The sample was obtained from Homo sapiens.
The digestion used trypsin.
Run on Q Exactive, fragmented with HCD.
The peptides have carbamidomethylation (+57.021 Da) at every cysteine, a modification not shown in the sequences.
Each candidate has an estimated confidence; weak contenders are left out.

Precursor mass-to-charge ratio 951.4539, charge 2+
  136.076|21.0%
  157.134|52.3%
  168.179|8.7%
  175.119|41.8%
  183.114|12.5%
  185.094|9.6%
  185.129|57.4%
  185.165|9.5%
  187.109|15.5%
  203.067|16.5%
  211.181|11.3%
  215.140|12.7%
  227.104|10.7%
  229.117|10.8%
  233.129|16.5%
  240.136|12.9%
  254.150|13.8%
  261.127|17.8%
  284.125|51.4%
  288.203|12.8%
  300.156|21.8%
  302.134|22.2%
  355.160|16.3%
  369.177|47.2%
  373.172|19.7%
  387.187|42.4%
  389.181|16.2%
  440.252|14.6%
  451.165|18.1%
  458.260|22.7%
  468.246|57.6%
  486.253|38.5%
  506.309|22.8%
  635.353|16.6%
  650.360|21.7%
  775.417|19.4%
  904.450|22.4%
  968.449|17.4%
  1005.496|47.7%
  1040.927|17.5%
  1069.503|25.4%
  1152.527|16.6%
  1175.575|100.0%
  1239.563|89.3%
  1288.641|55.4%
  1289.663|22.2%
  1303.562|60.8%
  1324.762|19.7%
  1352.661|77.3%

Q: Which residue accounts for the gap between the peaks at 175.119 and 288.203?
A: Measured gap 113.084 versus residue mass 113.084: a match to leucine or isoleucine (L/I).

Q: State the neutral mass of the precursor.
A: 1900.893 Da, the result of (m/z minus 1.00728) times 2.

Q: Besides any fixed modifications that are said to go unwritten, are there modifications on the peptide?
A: Yes. What should be reported: oxidation on M8 and oxidation on M12.

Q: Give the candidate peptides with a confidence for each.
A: ALDSVISM[+15.9949]TEGM[+15.9949]EAFLR, high

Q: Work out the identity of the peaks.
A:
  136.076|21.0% [none]
  157.134|52.3% [a2]
  168.179|8.7% [none]
  175.119|41.8% [y1]
  183.114|12.5% [none]
  185.094|9.6% [none]
  185.129|57.4% [b2]
  185.165|9.5% [none]
  187.109|15.5% [none]
  203.067|16.5% [none]
  211.181|11.3% [none]
  215.140|12.7% [none]
  227.104|10.7% [none]
  229.117|10.8% [none]
  233.129|16.5% [none]
  240.136|12.9% [none]
  254.150|13.8% [none]
  261.127|17.8% [none]
  284.125|51.4% [int. DSV-18]
  288.203|12.8% [y2]
  300.156|21.8% [b3]
  302.134|22.2% [int. DSV]
  355.160|16.3% [none]
  369.177|47.2% [b4-18]
  373.172|19.7% [none]
  387.187|42.4% [b4]
  389.181|16.2% [none]
  440.252|14.6% [none]
  451.165|18.1% [none]
  458.260|22.7% [a5]
  468.246|57.6% [b5-18]
  486.253|38.5% [b5]
  506.309|22.8% [y4]
  635.353|16.6% [y5]
  650.360|21.7% [none]
  775.417|19.4% [none]
  904.450|22.4% [y8-64]
  968.449|17.4% [y8]
  1005.496|47.7% [y9-64]
  1040.927|17.5% [none]
  1069.503|25.4% [y9]
  1152.527|16.6% [none]
  1175.575|100.0% [none]
  1239.563|89.3% [y11-64]
  1288.641|55.4% [none]
  1289.663|22.2% [none]
  1303.562|60.8% [y11]
  1324.762|19.7% [none]
  1352.661|77.3% [y12-64]

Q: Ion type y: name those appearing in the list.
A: y1, y2, y4, y5, y8, y9 and y11.

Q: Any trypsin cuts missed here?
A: Zero.

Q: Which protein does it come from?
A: Protein virilizer homolog (VIRMA, Q69YN4), residues 506 to 522.

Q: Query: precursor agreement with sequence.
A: Error +1.2 ppm vs. calculated m/z 951.4528.